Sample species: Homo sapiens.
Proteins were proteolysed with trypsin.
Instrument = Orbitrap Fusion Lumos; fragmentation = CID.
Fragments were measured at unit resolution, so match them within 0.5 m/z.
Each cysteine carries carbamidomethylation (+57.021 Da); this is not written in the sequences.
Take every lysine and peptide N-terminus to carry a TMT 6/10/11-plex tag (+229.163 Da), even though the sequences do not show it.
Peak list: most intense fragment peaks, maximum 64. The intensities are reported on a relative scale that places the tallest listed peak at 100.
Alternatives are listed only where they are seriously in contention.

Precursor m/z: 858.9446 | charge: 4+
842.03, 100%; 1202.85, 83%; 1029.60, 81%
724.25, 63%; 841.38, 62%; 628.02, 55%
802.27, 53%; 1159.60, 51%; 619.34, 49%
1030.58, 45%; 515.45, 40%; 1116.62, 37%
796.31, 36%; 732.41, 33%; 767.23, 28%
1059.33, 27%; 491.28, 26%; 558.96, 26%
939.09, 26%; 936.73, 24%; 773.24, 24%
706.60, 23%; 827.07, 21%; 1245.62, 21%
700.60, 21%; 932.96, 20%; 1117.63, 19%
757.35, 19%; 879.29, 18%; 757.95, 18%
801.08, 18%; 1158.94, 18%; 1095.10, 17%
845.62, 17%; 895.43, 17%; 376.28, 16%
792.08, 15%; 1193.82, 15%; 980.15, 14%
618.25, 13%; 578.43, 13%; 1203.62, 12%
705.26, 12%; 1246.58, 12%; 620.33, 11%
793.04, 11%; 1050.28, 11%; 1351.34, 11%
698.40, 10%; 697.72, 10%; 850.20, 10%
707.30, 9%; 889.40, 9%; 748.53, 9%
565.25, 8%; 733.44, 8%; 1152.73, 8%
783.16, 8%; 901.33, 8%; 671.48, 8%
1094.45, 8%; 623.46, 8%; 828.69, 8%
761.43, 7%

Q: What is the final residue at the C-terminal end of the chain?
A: Residue: lysine (K).

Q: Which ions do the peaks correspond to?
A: y1 = 376.28, y2 = 491.28, y7(2+) = 515.45, y8(2+) = 558.96, b9(2+) = 578.43, y3 = 619.34, y3 13C = 620.33, y9(2+) = 623.46, b10(2+) = 628.02, b11(2+) = 671.48, y4 = 732.41, y4 13C = 733.44, b13(2+) = 757.35, b14(2+) = 801.08, b15-18(2+) = 841.38, y5 = 845.62, b17(2+) = 936.73, b18(2+) = 980.15, y7 = 1029.60, y7 13C = 1030.58, b20(2+) = 1059.33, b21(2+) = 1094.45, y8 = 1116.62, y8 13C = 1117.63, b22(2+) = 1158.94, b23(2+) = 1202.85, y9 = 1245.62, y9 13C = 1246.58, b26(2+) = 1351.34

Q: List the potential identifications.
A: GEPFASHSLVSATSVGDSGTAESPSLLQDK
Confidence: confident

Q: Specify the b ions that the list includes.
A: b9, b10, b11, b13, b14, b17, b18, b20, b21, b22, b23 and b26.